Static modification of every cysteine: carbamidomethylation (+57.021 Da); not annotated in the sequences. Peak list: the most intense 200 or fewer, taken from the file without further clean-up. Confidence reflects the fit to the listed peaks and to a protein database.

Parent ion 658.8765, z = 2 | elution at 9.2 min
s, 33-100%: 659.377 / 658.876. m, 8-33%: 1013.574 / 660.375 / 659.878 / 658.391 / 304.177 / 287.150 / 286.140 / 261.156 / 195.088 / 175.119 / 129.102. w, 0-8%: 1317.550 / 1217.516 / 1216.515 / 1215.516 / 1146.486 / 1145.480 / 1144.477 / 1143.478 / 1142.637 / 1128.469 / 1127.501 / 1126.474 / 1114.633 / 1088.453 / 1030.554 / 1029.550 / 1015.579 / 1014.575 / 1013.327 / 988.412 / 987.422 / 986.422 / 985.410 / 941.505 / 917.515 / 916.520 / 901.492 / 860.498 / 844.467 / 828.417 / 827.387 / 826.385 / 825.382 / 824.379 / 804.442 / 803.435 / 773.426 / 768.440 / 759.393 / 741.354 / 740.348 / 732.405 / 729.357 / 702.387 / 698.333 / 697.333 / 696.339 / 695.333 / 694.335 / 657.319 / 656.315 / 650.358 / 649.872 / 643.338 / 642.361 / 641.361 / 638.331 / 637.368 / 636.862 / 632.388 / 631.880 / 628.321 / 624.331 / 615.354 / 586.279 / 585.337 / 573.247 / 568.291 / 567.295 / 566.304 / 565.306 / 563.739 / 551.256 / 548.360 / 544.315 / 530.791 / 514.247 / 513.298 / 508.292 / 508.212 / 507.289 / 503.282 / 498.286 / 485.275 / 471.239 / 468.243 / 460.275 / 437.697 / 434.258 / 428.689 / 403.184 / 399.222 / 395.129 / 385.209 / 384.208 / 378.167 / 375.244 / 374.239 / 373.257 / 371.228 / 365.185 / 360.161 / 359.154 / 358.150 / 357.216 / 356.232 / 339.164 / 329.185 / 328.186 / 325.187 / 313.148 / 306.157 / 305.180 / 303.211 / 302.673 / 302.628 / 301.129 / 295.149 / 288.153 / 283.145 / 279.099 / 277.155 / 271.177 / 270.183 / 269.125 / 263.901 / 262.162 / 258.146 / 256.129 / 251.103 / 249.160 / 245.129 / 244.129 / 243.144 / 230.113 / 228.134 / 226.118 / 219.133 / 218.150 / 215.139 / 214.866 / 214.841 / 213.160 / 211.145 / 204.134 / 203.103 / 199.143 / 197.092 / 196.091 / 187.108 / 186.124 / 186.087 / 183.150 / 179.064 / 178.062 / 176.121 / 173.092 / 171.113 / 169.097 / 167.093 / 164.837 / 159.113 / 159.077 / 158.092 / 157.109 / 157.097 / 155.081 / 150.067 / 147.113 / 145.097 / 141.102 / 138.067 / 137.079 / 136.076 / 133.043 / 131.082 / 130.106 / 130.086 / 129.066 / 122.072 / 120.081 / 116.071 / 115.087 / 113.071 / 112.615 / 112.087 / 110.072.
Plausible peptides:
* FRPLTGTAGQIR 99%
PTMs: none; Theoretical neutral mass: 1315.7361 Da; Bonds covered: 10 of 11; Protein's organism: Brachypodium distachyon; Residues whose order the peaks leave open: G6-T7
Interpreted peaks: 112.087 (Imm-R-NH3) | 120.081 (Imm-F) | 157.109 (y_1-H2O+) | 158.092 (y_1-NH3+) | 175.119 (y_1+) | 176.121 (y_1+ 13C) | 230.113 (GTA internal) | 271.177 (y_2-NH3+) | 287.150 (b_2-NH3+) | 288.153 (b_2-NH3+ 13C) | 304.177 (b_2+) | 305.180 (b_2+ 13C) | 328.186 (b_6-NH3++) | 384.208 (b_3-NH3+) | 498.286 (y_10-H2O++) | 507.289 (y_10++) | 544.315 (y_5+) | 585.337 (y_11++) | 615.354 (b_5+) | 649.872 (precursor-H2O++) | 650.358 (precursor-NH3++) | 658.876 (precursor++) | 659.377 (precursor++ 13C) | 659.878 (precursor++ 13C2) | 660.375 (precursor++ 13C3) | 702.387 (y_7+) | 773.426 (b_7+) | 803.435 (y_8+) | 804.442 (y_8+ 13C) | 844.467 (b_8+) | 901.492 (b_9+) | 916.520 (y_9+) | 1013.574 (y_10+) | 1014.575 (y_10+ 13C) | 1015.579 (y_10+ 13C2) | 1029.550 (b_10+) | 1030.554 (b_10+ 13C) | 1114.633 (a_11+) | 1142.637 (b_11+)

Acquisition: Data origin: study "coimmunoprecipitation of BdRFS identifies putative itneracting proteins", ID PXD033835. The analysed material came from Brachypodium distachyon. Sample details: material: leaf; health: healthy; extract: co-immunoprecipitation eluate, in-gel trypsin digest. Protease used: trypsin. Precursors were fragmented using HCD; instrument: Q Exactive HF.